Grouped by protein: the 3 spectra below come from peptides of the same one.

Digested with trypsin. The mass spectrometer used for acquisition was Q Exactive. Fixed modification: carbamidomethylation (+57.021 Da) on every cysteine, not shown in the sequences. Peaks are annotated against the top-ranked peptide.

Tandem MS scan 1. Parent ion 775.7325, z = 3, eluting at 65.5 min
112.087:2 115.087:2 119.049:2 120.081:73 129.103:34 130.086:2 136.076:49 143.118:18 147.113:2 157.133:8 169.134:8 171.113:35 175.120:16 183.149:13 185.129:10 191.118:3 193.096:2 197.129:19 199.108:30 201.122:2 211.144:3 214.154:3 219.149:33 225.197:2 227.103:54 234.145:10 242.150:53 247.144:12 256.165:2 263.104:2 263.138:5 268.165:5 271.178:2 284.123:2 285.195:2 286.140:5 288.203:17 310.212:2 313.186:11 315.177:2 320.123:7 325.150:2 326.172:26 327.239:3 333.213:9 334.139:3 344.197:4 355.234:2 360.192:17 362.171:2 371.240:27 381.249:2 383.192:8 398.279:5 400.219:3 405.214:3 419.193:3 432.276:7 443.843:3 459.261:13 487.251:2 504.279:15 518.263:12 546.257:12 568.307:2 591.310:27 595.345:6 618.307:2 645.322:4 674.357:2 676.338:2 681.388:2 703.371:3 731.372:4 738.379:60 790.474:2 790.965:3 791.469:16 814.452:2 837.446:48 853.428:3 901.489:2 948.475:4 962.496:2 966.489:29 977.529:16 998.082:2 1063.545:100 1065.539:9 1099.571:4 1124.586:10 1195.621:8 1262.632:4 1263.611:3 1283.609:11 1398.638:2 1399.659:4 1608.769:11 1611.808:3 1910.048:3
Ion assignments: 112.087 imm(R-NH3), 120.081 imm(F), 136.076 imm(Y), 175.120 y1, 183.149 PI-CO internal, 199.108 PE-CO internal, 211.144 PI internal, 219.149 a2, 227.103 PE internal, 247.144 b2, 263.104 FD internal, 271.178 y2-NH3, 286.140 DGL internal, 288.203 y2, 320.123 FDG internal, 326.172 PID internal, 362.171 b3, 383.192 PIDG internal, 400.219 y3-NH3, 419.193 b4, 487.251 y4-NH3, 504.279 y4, 546.257 PIDGY internal, 591.310 y5, 738.379 y6, 814.452 b8, 837.446 y7, 948.475 y8-H2O, 966.489 y8, 1063.545 y9, 1099.571 b11, 1262.632 b12
Peptide call: VFDGLGKPIDGYPEVFSSELR 99%
Probable second peptide in the scan: GLALAFGEPVYVVSK, 2+, precursor 775.44. Ions: 147.113 y1, 171.113 b2, 234.145 y2, 242.150 b3, 333.213 y3, 355.234 b4, 595.345 y5, 791.469 y7, 977.529 y9

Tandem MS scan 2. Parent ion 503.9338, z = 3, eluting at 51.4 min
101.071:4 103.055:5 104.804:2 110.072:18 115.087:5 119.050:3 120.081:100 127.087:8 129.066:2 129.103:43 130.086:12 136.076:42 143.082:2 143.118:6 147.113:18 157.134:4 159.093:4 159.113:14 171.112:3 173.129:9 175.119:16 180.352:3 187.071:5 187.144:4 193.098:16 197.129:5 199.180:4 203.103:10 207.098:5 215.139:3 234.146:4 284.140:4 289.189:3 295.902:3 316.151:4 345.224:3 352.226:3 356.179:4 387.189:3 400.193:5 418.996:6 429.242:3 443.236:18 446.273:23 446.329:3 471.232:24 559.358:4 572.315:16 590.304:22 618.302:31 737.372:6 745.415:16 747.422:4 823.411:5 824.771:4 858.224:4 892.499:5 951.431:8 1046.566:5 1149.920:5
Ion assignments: 120.081 imm(F), 175.119 y1, 345.224 y3, 400.193 b3, 429.242 y4-NH3, 443.236 a4, 446.273 y4, 471.232 b4, 559.358 y5, 590.304 a5, 618.302 b5, 745.415 y7, 892.499 y8, 951.431 b8
Peptide call: RENAFFGEITAVR 99%

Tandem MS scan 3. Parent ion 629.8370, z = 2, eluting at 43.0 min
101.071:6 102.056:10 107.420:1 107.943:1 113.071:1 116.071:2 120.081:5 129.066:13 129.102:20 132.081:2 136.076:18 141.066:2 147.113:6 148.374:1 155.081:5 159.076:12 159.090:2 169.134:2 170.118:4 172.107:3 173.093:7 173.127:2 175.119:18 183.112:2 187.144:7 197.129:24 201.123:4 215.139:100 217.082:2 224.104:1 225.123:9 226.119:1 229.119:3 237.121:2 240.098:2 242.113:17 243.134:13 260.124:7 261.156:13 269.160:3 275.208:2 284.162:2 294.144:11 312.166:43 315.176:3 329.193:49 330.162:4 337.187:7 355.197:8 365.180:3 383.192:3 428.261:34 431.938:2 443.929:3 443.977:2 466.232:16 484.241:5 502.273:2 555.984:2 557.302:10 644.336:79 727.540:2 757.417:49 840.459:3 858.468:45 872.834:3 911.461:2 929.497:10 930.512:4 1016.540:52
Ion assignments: 102.056 a1, 141.066 SA-H2O internal, 155.081 PG internal, 159.076 SA internal, 169.134 VP-CO internal, 173.093 AT internal, 173.127 IS-CO internal, 175.119 y1, 183.112 IS-H2O internal, 197.129 VP internal, 201.123 IS internal, 215.139 a2, 217.082 SE internal, 225.123 b2-H2O, 229.119 EV internal, 242.113 SAT-H2O internal, 243.134 b2, 260.124 SAT internal, 312.166 y3-NH3, 329.193 y3, 330.162 b3, 383.192 b4-H2O, 428.261 y4, 484.241 b5-H2O, 557.302 y5, 644.336 y6, 757.417 y7, 840.459 y8-H2O, 858.468 y8, 929.497 y9, 1016.540 y10
Peptide call: EISATLSEVPGR 99%

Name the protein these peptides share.
V-type ATP synthase beta chain (atpB, A0A0B7GQB5, Treponema phagedenis).

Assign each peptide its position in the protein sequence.
RENAFFGEITAVR (22-34), VFDGLGKPIDGYPEVFSSELR (90-110), EISATLSEVPGR (260-271).

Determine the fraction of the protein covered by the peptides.
Residues covered: 46; residues in the protein: 481; coverage: 10%.